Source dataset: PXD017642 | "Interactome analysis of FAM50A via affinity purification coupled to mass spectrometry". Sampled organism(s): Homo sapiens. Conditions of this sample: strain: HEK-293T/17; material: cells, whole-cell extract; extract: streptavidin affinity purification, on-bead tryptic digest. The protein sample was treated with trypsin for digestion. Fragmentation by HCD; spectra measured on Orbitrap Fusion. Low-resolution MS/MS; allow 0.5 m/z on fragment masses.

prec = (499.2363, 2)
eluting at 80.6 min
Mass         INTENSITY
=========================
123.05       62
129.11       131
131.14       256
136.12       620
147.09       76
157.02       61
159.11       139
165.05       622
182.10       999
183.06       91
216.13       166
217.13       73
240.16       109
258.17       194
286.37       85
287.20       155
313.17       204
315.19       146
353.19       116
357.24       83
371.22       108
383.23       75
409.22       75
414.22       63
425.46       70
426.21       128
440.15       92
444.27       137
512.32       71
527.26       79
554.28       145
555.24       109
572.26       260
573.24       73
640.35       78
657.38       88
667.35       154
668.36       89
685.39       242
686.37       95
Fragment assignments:
182.10,y1 +Y
313.17,y2 +M
426.21,y3 +L
159.11,b2 +SA
216.13,b3 +G
315.19,b4 +V
444.27,b5 +E
572.26,b6 +Q
685.39,b7 +L
165.05,y1-NH3
409.22,y3-NH3
667.35,b7-H2O
131.14,a2
287.20,a4
657.38,a7
554.28,y4 or b6-H2O
136.12,Y immonium
573.24,b6 isotope
686.37,b7 isotope
Interpretation: SAGVEQLMY (prob. 99%)
Mods: none
Mass error: -0.6 ppm
Intensity explained: 71%
Protein: Protein FAM50A (FAM50A, Q14320)
Specificity: one end was not made by the enzyme